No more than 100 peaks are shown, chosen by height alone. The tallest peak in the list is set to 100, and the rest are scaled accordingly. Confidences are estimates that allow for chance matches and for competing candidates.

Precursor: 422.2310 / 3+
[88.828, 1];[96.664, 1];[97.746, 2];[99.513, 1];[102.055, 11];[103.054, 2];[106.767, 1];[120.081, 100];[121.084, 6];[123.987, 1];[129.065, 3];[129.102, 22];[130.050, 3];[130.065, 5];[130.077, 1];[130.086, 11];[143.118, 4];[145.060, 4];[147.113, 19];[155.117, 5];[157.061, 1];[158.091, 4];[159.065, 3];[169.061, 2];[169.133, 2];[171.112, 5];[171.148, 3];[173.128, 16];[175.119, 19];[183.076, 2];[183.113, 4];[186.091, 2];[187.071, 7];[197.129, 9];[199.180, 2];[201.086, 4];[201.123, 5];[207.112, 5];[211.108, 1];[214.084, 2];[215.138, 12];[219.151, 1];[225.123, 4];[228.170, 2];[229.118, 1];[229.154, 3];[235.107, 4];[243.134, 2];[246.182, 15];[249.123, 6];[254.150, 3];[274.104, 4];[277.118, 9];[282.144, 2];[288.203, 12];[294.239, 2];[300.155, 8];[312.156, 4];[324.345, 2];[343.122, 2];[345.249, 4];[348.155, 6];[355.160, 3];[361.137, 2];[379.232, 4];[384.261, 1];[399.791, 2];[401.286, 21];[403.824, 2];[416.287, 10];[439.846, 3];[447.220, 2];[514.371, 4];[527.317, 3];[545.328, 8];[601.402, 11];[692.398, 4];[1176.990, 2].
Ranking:
1. LSSGEVFEAVVK [very strong]
PTMs: none; Elemental formula: C57H93N13O19; Theoretical neutral mass: 1263.6711 Da; Precursor error: +0.1 ppm; Share of listed intensity explained: 63%; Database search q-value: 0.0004; Species: Priestia megaterium; Precursor neutral mass: 1263.671 Da
Explained peaks: imm(E) = 102.055 | imm(F) = 120.081 | imm(F) 13C = 121.084 | y1-H2O = 129.102 | y1-NH3 = 130.086 | int. AV-CO = 143.118 | int. SG = 145.060 | y1 = 147.113 | int. GE-H2O = 169.061 | int. AV = 171.112 | y3++ = 173.128 | int. EA-H2O = 183.076 | b2-H2O = 183.113 | int. GE = 187.071 | int. EA = 201.086 | b2 = 201.123 | int. EV-H2O = 211.108 | y2-H2O = 228.170 | int. EV = 229.118 | y2-NH3 = 229.154 | y2 = 246.182 | int. FE-CO = 249.123 | int. SGE = 274.104 | int. FE = 277.118 | int. EAV-H2O = 282.144 | int. EAV = 300.155 | y3 = 345.249 | int. FEA = 348.155 | int. SSGE = 361.137 | y4 = 416.287 | int. VFEA = 447.220 | y5-H2O = 527.317 | y5 = 545.328 | y6 = 692.398

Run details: The specimen is from Priestia megaterium NBRC 15308 = ATCC 14581. Sample details: strain: NBRC 15308 (ATCC 14581). The proteins underwent trypsin digestion. These spectra were measured on Q Exactive.